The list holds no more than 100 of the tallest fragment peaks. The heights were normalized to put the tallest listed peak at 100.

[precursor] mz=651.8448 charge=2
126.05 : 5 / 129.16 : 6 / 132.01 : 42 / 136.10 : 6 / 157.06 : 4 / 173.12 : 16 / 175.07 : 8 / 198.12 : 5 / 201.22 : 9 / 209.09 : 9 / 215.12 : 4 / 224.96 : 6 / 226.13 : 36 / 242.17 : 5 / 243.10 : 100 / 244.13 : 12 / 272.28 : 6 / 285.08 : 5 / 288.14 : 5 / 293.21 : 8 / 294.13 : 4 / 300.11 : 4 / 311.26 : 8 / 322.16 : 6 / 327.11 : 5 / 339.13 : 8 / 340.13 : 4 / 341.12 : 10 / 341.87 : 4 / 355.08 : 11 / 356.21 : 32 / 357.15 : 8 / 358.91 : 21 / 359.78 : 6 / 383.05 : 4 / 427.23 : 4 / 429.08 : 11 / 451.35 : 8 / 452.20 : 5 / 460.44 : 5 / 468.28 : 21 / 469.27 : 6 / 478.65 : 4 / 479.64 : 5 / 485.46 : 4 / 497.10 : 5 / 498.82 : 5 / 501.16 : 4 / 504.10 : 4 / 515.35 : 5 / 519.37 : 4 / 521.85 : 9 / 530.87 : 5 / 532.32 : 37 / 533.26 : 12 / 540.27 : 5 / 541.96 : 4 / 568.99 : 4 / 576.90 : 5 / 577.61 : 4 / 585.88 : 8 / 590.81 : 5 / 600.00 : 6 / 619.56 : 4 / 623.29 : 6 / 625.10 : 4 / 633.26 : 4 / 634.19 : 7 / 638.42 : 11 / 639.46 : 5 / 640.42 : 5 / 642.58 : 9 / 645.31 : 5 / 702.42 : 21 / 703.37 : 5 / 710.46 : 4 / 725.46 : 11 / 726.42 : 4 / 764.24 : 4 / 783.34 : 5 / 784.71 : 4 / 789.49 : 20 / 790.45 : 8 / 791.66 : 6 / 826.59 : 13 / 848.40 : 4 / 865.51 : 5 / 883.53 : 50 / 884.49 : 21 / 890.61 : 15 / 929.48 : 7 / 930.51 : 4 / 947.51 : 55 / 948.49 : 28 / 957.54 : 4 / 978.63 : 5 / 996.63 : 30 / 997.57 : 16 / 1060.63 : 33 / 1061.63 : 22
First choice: NQIGTSGIPM[+15.9949]IR
Match probability: 99%
Other contenders: none close
PTMs: oxidation on M10
Monoisotopic mass: 1301.6762 Da
Precursor error: -0.9 ppm
Explained intensity: 44%
Bonds covered: 9 of 11
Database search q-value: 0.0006
Protein's organism: Ruminiclostridium cellulolyticum
Observed mass: 1301.675 Da
Order not fixed by the main ion series: N1-Q2, P9-M10
Peaks accounted for: y1 175.07, a2 215.12, b2-NH3 226.13, b2 243.10, y2 288.14, b3-NH3 339.13, b3 356.21, b3 isotope 357.15, y4-NH3 515.35, y10-H2O++ 521.85, y4 532.32, y4 isotope 533.26, y5 645.31, y6 702.42, y6 isotope 703.37, y7 789.49, y7 isotope 790.45, y8 890.61, y9-H2O 929.48, y9 947.51, y9 isotope 948.49, y10 1060.63, y10 isotope 1061.63

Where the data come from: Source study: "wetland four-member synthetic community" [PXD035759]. Recorded for this sample: organism: Ruminiclostridium cellulolyticum + Desulfovibrio vulgaris + Methanospirillum hungatei + Methanosaeta concilii; strain: H10 + Hildenborough + JF-1 + GP6; material: cells (quad-culture cell pellet); medium: modified VM medium with 10 g/L cellulose. The peptides come from proteins digested with trypsin. The fragmentation method was HCD, and the measurements were made on LTQ Orbitrap Elite. MS2 resolution: low (0.5 m/z tolerance).